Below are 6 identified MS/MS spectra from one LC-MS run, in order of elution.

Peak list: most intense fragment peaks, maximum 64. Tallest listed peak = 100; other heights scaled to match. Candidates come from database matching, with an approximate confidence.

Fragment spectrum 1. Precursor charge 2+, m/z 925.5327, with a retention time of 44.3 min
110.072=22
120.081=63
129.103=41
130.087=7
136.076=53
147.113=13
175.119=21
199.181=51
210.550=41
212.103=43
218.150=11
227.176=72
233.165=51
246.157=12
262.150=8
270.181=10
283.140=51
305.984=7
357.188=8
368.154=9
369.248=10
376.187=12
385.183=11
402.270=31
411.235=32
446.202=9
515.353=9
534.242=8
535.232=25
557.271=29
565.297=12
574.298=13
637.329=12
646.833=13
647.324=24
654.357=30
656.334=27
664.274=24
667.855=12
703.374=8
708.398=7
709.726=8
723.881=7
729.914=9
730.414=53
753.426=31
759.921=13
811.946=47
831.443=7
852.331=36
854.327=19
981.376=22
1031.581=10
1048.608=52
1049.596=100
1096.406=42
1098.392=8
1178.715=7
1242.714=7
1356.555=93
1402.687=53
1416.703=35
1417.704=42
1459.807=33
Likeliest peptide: LIYPN[Deamidated]AKPNNAHIALAK with an M+1 precursor
Chance of being right: 85%
Peak identities: immonium H = 110.072, y1-H2O = 129.103, y1-NH3 = 130.087, immonium Y = 136.076, y1 = 147.113, a2 = 199.181, y2 = 218.150, b2 = 227.176, int(IALA) = 369.248, y4 = 402.270, int(AKPN) = 411.235, y5 = 515.353, int(PNNAH) = 534.242, int(PNNAHI) = 647.324, b6-NH3 = 656.334, b12^2 = 667.855, y14^2 = 730.414, b14^2 = 759.921, y15^2 = 811.946, y10-NH3 = 1031.581, y10 = 1048.608, y14 = 1459.807

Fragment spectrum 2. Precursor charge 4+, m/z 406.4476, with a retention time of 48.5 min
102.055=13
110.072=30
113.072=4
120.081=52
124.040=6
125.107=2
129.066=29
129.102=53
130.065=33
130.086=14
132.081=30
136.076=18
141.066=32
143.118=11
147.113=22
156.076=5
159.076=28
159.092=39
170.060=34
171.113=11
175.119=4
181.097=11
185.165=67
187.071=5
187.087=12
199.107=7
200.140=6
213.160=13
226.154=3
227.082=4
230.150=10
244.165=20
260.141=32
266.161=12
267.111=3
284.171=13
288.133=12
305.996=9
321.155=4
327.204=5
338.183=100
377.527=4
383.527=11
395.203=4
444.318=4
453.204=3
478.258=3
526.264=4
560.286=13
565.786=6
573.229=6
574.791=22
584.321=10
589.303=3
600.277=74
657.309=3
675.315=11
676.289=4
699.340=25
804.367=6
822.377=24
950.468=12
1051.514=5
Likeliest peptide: TWGEPTKFDFEHK with an M+1 precursor
Chance of being right: 99%
Peak identities: immonium E = 102.055, immonium H = 110.072, immonium F = 120.081, y1-H2O = 129.102, y1-NH3 = 130.086, y1 = 147.113, immonium W = 159.092, a2 = 260.141, y2-H2O = 266.161, y2 = 284.171, b2 = 288.133, int(PTK) = 327.204, y9^3 = 383.527, y3-H2O = 395.203, y8^2 = 526.264, y4 = 560.286, y9-H2O^2 = 565.786, y9^2 = 574.791, y5-H2O = 657.309, y5 = 675.315, y6-H2O = 804.367, y6 = 822.377, y7 = 950.468, y8 = 1051.514

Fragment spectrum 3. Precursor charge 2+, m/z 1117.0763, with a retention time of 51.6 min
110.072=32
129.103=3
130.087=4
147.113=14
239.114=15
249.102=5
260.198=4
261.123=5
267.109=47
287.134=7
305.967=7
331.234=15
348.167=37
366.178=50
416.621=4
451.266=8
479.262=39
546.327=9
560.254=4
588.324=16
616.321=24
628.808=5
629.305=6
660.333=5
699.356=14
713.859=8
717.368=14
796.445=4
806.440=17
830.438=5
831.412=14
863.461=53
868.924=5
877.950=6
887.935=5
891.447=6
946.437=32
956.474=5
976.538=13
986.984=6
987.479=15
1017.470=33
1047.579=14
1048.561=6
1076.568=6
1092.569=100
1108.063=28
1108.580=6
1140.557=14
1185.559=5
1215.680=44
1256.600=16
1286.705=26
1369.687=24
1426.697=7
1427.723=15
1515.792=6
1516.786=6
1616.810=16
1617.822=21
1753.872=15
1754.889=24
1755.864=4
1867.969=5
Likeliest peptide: HEVIHTNDAPAALGPYSQAIK with an M+1 precursor
Chance of being right: 99%
Peak identities: immonium H = 110.072, y1-H2O = 129.103, y1-NH3 = 130.087, y1 = 147.113, a2 = 239.114, b2-H2O = 249.102, y2 = 260.198, int(PY) = 261.123, b2 = 267.109, int(SQA) = 287.134, y3 = 331.234, b3-H2O = 348.167, b3 = 366.178, a4 = 451.266, b4 = 479.262, y5 = 546.327, a5 = 588.324, b5 = 616.321, b12^2 = 628.808, b12^2 13C = 629.305, int(PYSQAI) = 660.333, b6-H2O = 699.356, b14^2 = 713.859, b6 = 717.368, y7 = 806.440, b7 = 831.412, y8 = 863.461, y17-NH3^2 = 868.924, b8 = 946.437, y9 = 976.538, b19^2 = 986.984, b19^2 13C = 987.479, b9 = 1017.470, y10 = 1047.579, precursor-NH3^2 = 1108.063, b11 = 1185.559, y12 = 1215.680, b12 = 1256.600, y13 = 1286.705, b13 = 1369.687, b14 = 1426.697, y15 = 1515.792, y15 13C = 1516.786, y16 = 1616.810, y16 13C = 1617.822, y17 = 1753.872, y17 13C = 1754.889, b17-H2O = 1755.864

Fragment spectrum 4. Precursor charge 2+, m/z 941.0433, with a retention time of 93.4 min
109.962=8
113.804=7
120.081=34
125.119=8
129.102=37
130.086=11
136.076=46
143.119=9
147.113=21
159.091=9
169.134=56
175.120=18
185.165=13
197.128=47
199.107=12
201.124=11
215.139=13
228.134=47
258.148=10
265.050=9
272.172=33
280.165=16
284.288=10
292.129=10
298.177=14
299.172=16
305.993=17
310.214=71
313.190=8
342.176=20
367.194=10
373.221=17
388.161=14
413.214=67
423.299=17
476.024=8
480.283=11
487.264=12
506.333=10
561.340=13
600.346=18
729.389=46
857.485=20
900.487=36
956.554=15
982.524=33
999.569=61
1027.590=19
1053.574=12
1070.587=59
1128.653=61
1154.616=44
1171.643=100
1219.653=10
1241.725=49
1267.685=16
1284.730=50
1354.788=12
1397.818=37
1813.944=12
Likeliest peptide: VSTPVLLTAVK[Carbamyl]ELNTPR
Chance of being right: 90%
Peak identities: y1 = 175.120, y2 = 272.172, int(TPV-H2O) = 280.165, int(TPV) = 298.177, int(PVL) = 310.214, b4-H2O = 367.194, y3 = 373.221, int(PVLL) = 423.299, y4 = 487.264, y5 = 600.346, y6 = 729.389, y7 = 900.487, y8-NH3 = 982.524, y8 = 999.569, y9-NH3 = 1053.574, y9 = 1070.587, y10-NH3 = 1154.616, y10 = 1171.643, y11-NH3 = 1267.685, y11 = 1284.730, y12 = 1397.818

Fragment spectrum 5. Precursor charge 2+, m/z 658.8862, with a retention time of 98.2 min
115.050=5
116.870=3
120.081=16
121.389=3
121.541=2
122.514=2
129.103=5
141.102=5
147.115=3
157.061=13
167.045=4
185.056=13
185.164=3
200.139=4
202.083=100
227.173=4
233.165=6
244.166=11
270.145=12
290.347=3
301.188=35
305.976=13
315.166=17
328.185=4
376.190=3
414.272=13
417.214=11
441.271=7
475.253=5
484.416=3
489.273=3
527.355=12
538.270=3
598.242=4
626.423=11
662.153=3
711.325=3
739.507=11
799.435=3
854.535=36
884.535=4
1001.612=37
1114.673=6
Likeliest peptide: SNLFDIVLIGPK with an M+1 precursor
Chance of being right: 99%
Peak identities: immonium F = 120.081, y1-H2O = 129.103, y1 = 147.115, b2-NH3 = 185.056, b2 = 202.083, int(LI) = 227.173, y2 = 244.166, y3 = 301.188, b3 = 315.166, int(DIV) = 328.185, int(LFD) = 376.190, y4 = 414.272, int(DIVL) = 441.271, int(FDIV) = 475.253, int(LFDI) = 489.273, y5 = 527.355, y6 = 626.423, y7 = 739.507, y8 = 854.535, y9 = 1001.612

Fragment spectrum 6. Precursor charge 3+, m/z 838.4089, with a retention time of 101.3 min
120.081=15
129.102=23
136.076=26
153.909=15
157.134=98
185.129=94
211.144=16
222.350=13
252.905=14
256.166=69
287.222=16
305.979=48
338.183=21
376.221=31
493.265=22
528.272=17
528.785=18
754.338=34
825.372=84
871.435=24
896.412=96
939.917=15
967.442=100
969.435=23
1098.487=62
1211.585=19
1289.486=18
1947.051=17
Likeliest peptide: AIAMGADAVAIASSALMAAAC[Carbamidomethyl]QQYR with an M+2 precursor
Chance of being right: 90%
Peak identities: immonium Y = 136.076, a2 = 157.134, b2 = 185.129, b3 = 256.166, y2 = 338.183, y5 = 754.338, y6 = 825.372, b10 = 871.435, y7 = 896.412, y8 = 967.442, y9 = 1098.487, y10 = 1211.585

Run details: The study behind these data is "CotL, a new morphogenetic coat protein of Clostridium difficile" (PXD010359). The sample under study is from Clostridioides difficile 630. Conditions of this sample: strain: 630; material: spores; extract: total spore proteins, urea 8 M. Digest: trypsin. Peptides were fragmented with HCD and the spectra were recorded on Q Exactive HF.